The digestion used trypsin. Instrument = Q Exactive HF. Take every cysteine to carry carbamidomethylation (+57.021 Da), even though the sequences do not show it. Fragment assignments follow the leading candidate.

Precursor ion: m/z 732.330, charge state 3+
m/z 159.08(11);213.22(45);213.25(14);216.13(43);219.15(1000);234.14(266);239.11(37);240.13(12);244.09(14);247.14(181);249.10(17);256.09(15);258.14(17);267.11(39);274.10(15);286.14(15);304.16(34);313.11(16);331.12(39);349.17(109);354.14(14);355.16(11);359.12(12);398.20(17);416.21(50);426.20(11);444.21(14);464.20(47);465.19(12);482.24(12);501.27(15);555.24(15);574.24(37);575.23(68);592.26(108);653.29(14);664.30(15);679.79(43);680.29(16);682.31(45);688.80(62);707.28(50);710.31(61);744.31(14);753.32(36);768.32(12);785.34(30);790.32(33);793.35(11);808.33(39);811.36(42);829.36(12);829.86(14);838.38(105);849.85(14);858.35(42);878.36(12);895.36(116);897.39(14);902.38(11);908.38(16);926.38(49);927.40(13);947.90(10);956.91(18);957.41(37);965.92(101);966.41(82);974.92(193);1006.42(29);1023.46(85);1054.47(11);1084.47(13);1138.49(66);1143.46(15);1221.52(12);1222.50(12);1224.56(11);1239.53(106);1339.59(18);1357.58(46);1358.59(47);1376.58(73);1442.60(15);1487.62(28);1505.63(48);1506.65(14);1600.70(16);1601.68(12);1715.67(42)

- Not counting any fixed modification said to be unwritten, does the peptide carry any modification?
  No, there is none to report.

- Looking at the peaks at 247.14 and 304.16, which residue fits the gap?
  The gap equals 57.02 and corresponds to glycine (G), which has a residue mass of 57.02.

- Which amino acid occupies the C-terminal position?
  Lysine, K.

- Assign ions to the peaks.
  y2 +SK 234.14
y3 +D 349.17
y4 +D 464.20
y5 +Q 592.26
y6 +D 707.28
y7 +T 808.33
y8 +S 895.36
y9 +K 1023.46
y10 +D 1138.49
y11 +T 1239.53
y12 +H 1376.58
y12^2 688.80
y13 +E 1505.63
y13^2 753.32
y15^2 +GI 838.38
y18^2 +GTD 974.92
b2 +FV 247.14
b3 +G 304.16
y2-18 216.13
y5-18 574.24
y5-17 575.23
y7-18 790.32
y11-18 1221.52
y11-17 1222.50
y12-18 1358.59
y12-18^2 679.79
y12-17^2 680.29
y13-18 1487.62
y13-18^2 744.31
y14-18 1600.70
y14-17 1601.68
y15-18^2 829.36
y15-17^2 829.86
y18-18^2 965.92
y18-17^2 966.41
a2 219.15
int(GT) 159.08
int(HT) 239.11
int(VGT-18) 240.13
int(DQ) 244.09
int(EH-18) 249.10
int(GTD-18) 256.09
int(VGT) 258.14
int(EH) 267.11
int(GTD) 274.10
int(DGI) 286.14
int(GTDG) 331.12
int(HTD) 354.14
int(DQD) 359.12
int(HTDK) 482.24

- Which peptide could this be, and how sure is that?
  FVGTDGIEHTDKSTDQDDSK
Confidence: 99%
Not ruled out: n/a

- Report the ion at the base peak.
  The peak at m/z 219.15 comes from a2, that is, the first 2 residues (FV), charge 1+, minus CO.